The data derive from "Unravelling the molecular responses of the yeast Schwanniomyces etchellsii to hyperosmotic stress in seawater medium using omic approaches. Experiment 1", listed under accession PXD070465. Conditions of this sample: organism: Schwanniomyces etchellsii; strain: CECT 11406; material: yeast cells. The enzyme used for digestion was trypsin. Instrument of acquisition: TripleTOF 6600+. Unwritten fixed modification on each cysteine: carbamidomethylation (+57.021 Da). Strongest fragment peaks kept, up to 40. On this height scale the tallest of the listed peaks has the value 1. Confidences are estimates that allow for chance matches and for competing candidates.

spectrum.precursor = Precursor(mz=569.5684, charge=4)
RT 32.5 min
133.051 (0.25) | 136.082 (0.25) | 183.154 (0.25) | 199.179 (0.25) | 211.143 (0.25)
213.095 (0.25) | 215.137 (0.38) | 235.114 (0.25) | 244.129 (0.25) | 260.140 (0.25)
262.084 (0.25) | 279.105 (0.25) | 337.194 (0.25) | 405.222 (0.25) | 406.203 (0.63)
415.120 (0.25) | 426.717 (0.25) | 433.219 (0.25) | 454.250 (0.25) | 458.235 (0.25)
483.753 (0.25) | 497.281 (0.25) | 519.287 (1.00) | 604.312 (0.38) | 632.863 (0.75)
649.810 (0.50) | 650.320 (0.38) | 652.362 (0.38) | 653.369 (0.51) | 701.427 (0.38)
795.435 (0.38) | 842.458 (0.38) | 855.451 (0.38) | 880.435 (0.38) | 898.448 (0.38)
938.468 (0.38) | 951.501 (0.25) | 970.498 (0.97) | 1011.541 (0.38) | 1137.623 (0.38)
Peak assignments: 244.13 is b2+ | 406.20 is y4+ | 519.29 is y5+ | 632.86 is y11++ | 795.44 is y7+ | 880.44 is b8-H2O+ | 898.45 is b8+ | 951.50 is y17-NH3++ | 1011.54 is b9+
Candidate peptides:
- DKLPIDDTLLLDKYLIGSSR, 90%
Modifications: none; Formula: C102H171N25O33; Error: -1.1 ppm; Matched intensity: 30%; Neutral mass: 2274.244 Da; Order not shown by the fragments: D1-K2, L3-T8, L10-K13, Y14-L15, G17-R20